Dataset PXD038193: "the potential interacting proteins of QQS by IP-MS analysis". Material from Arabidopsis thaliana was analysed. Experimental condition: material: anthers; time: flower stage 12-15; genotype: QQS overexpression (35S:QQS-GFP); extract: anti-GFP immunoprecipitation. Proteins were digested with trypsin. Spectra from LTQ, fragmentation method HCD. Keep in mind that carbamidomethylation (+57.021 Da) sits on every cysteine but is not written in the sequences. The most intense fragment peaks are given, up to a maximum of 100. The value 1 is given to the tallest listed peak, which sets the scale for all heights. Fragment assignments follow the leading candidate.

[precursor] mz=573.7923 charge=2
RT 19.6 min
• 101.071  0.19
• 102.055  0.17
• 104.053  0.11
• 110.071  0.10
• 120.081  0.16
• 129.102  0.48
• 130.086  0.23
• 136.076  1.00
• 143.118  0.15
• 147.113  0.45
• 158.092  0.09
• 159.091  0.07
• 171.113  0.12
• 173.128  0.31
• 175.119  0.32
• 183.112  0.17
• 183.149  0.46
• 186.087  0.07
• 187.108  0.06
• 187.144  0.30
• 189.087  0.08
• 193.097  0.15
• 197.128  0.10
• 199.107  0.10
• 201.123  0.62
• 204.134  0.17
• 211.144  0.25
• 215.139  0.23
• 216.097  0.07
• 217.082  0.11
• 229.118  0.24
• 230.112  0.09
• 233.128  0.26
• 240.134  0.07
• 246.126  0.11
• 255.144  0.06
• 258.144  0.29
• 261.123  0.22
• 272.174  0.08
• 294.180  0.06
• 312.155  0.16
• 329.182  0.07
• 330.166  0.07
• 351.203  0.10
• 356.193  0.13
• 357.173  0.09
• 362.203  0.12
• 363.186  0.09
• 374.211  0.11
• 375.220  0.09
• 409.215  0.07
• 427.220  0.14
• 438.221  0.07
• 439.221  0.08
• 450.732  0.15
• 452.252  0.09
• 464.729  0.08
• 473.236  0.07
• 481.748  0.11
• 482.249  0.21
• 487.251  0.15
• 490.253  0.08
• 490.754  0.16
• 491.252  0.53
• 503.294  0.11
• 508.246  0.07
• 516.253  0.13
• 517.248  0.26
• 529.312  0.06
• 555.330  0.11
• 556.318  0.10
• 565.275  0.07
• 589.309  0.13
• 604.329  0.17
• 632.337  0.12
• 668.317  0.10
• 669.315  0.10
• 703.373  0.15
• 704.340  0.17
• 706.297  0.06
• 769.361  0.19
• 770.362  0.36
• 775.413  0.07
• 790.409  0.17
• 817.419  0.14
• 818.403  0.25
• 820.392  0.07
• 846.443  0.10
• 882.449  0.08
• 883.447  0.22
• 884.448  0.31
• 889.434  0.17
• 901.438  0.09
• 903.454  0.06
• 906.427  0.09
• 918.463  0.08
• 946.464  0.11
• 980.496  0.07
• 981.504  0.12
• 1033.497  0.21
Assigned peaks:
147.113: y1 +K
204.134: y2 +G
351.203: y3 +F
452.252: y4 +T
589.309: y5 +H
704.340: y6 +D
817.419: y7 +L
409.215: y7^2
946.464: y8 +E
1033.497: y9 +S
517.248: y9^2
201.123: b2 +LS
330.166: b3 +E
129.102: y1-H2O
130.086: y1-NH3
187.108: y2-NH3
464.729: y8-H2O^2
508.246: y9-H2O^2
183.112: b2-H2O
312.155: b3-H2O
173.128: a2
565.275: p-NH3^2
102.055: immonium E
110.071: immonium H
120.081: immonium F
Putative peptide: LSELDHTFGK (99%)
Modifications: none
Elemental formula: C51H79N13O17
Theoretical neutral mass: 1145.5717 Da
Mass error: -1.4 ppm
Explained intensity: 29%
Cleavages seen: 9 of 9
Measured neutral mass: 1145.570 Da
Order taken from the database: none